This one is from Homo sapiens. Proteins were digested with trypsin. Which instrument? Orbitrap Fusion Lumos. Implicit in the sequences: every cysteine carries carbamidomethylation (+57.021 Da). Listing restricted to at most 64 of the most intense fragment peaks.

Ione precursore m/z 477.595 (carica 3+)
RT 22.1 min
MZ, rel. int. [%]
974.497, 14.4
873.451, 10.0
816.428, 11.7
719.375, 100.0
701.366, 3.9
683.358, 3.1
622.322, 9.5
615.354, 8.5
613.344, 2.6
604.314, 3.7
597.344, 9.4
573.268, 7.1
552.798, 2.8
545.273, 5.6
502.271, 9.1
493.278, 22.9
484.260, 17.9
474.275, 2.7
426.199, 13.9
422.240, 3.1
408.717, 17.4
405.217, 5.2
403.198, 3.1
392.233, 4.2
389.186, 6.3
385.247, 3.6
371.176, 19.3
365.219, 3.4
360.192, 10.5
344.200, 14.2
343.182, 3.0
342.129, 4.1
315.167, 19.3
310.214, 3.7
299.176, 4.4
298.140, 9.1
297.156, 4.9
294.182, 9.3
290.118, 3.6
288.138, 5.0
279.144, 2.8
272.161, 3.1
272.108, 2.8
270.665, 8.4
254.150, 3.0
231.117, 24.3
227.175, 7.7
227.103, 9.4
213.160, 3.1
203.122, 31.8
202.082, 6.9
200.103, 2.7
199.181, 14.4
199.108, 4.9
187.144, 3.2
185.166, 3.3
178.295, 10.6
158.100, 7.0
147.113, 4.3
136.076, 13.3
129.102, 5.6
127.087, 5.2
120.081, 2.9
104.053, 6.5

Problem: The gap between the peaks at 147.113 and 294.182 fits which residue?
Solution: They sit 147.069 apart, and that matches phenylalanine (F) (residue mass 147.068).

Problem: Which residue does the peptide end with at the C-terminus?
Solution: Lysine (K).

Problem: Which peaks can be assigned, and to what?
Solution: 147.11: y1 | 294.18: y2 | 422.24: y3 | 493.28: y4 | 622.32: y5 | 719.38: y6 | 360.19: y6 2+ | 816.43: y7 | 408.72: y7 2+ | 873.45: y8 | 974.50: y9 | 231.12: b2 | 344.20: b3 | 615.35: b6 | 129.10: y1-H2O | 405.22: y3-NH3 | 604.31: y5-H2O | 701.37: y6-H2O | 597.34: b6-H2O | 203.12: a2 | 185.17: int VI-CO | 199.11: int PE-CO | 199.18: int II-CO | 200.10: int AQ | 213.16: int VI | 227.10: int PE | 227.18: int II | 254.15: int ITG-H2O | 272.16: int ITG | 298.14: int PEA | 385.25: int IITG | 426.20: int PEAQ | 573.27: int PEAQF | 104.05: immonium M | 120.08: immonium F

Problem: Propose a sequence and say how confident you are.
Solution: MVIITGPPEAQFK (very strong, 99%)

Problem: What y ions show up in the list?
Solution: y1, y2, y3, y4, y5, y6, y7, y8 and y9.